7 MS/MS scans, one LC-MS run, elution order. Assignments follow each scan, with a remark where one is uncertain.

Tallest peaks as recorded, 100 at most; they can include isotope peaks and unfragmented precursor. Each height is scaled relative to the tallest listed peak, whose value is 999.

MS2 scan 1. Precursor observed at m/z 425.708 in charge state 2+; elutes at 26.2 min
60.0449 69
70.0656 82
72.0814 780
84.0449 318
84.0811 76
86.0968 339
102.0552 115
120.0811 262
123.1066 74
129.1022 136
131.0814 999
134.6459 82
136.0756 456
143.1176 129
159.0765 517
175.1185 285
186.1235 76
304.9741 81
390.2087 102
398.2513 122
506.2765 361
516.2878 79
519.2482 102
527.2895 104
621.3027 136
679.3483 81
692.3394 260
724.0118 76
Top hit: none found

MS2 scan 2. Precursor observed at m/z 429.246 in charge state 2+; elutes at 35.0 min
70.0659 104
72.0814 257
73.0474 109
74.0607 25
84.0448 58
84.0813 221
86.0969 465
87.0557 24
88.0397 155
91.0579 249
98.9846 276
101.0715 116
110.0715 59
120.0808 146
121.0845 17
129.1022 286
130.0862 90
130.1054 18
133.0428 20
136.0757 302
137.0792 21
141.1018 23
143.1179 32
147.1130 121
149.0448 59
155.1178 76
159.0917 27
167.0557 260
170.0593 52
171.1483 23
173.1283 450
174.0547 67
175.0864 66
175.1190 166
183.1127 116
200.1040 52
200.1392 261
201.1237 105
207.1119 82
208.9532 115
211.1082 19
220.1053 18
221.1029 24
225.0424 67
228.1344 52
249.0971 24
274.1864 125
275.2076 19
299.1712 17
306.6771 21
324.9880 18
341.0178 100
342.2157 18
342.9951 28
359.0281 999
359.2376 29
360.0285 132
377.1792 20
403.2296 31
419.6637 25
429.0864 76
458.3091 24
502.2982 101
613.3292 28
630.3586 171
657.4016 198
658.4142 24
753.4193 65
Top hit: NLQVEVR, 80%
Assignments: imm. V (72.08), imm. E-H2O (84.04), imm. L/I (86.10), a1+ (87.06), imm. Q (101.07), y1+ (175.12), a2+ (200.14), b2-NH3+ (211.11), b2+ (228.13), y2+ (274.19), y5-H2O++ (306.68), y3+ (403.23), y4+ (502.30), y5-NH3+ (613.33), y5+ (630.36)

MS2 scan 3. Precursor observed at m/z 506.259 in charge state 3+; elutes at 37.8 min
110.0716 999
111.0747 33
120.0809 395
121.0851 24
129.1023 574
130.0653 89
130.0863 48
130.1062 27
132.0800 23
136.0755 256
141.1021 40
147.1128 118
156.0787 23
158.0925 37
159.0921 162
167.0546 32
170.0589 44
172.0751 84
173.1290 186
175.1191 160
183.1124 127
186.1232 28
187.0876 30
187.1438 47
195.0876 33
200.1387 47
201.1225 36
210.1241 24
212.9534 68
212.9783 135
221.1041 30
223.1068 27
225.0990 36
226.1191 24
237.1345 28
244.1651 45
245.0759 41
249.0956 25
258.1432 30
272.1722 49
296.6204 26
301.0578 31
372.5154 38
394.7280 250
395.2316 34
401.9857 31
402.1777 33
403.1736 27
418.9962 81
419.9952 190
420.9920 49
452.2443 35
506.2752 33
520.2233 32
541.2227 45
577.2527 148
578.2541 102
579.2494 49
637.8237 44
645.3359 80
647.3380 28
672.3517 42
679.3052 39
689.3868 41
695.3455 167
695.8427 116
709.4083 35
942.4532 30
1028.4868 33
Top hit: unassigned

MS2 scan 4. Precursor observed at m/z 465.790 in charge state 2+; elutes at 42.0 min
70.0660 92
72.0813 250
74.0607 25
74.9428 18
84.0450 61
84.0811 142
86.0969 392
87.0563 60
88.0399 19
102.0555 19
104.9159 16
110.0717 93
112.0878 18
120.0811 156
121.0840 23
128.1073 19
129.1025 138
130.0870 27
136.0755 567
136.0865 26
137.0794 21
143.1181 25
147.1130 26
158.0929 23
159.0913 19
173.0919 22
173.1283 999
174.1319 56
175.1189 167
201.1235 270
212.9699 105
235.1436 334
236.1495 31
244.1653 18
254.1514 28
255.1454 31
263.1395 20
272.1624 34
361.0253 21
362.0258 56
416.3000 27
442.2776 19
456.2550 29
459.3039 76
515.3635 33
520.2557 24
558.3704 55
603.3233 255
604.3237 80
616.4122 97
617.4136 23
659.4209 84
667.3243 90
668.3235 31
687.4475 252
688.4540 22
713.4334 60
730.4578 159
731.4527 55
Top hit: TVADKKLR, 40%
Assignments: imm. V (72.08), a1+ (74.06), imm. K-NH3 (84.08), imm. L/I (86.10), imm. D (88.04), imm. R-NH3 (112.09), y1-NH3+ (158.09), a2+ (173.13), a2+ isotope (174.13), y1+ (175.12), b2+ (201.12), a3+ (244.17), b3-H2O+ (254.15), b3+ (272.16), y3+ (416.30), y5+ (659.42), y6-NH3+ (713.43), y6+ (730.46)

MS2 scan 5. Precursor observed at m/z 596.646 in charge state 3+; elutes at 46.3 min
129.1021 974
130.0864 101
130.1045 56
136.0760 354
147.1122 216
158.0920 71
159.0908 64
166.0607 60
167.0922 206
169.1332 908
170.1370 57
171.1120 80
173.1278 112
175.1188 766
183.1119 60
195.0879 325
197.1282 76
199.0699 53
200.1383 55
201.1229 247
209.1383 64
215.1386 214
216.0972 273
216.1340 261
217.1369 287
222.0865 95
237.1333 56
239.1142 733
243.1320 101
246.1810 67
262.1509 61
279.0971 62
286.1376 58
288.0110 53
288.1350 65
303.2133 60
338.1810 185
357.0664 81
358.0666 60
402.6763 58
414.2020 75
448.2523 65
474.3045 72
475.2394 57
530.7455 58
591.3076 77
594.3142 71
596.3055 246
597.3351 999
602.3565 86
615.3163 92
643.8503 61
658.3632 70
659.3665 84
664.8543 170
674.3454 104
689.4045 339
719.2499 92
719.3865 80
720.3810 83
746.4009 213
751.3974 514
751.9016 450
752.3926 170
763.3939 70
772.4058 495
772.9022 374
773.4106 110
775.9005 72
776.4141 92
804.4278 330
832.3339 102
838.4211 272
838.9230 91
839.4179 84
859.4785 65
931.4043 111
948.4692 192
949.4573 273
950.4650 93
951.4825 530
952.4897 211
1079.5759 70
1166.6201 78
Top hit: unassigned

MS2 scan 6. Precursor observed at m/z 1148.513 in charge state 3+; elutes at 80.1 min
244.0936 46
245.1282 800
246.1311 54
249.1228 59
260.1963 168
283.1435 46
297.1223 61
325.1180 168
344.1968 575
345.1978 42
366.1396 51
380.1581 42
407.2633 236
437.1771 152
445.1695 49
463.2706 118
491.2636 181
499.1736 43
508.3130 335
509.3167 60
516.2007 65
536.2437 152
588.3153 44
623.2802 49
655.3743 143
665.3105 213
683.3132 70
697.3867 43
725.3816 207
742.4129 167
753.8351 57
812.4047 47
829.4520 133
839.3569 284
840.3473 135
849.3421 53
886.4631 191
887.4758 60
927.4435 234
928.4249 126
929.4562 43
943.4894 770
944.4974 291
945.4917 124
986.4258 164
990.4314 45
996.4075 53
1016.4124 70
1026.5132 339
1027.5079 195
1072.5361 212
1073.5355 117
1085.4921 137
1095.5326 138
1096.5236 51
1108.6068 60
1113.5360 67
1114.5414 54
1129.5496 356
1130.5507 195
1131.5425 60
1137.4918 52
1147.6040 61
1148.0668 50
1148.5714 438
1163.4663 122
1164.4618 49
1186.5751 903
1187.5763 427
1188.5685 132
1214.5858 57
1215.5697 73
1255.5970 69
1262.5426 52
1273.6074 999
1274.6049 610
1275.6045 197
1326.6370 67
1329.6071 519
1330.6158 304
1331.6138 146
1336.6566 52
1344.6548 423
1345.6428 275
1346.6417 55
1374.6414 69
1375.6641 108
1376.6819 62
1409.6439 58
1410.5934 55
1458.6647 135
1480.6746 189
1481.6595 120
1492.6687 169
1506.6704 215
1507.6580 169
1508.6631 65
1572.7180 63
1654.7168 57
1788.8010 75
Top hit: no reliable match

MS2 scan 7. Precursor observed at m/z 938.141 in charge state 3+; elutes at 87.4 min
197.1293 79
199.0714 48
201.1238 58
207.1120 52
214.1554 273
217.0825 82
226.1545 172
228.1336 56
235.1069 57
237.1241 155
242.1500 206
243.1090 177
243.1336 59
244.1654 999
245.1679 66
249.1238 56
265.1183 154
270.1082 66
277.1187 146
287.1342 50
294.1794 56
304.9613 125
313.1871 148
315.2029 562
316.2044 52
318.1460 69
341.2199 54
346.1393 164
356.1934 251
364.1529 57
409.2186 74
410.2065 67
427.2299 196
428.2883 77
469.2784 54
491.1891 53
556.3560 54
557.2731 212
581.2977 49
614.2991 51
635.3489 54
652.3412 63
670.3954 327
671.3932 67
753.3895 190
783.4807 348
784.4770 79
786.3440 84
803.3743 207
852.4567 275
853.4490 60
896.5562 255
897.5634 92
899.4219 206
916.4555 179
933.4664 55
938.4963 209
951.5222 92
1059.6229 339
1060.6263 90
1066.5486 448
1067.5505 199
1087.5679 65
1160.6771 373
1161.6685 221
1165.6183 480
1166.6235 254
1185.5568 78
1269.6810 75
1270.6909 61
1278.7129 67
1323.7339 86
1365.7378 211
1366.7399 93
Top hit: no peptide assigned

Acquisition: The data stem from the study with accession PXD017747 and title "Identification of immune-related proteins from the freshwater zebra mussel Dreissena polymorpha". The sample analysed here came from Dreissena polymorpha. Hemolymph centrifuged into hemocytes (Tri-reagent extraction) and plasma (acetone precipitation); short SDS-PAGE migration, single band, trypsin digestion; nanoLC C18 90 min gradient, Q Exactive HF data-dependent Top20, spectral counting. Digestion enzyme: trypsin. Spectra were acquired on Q Exactive HF.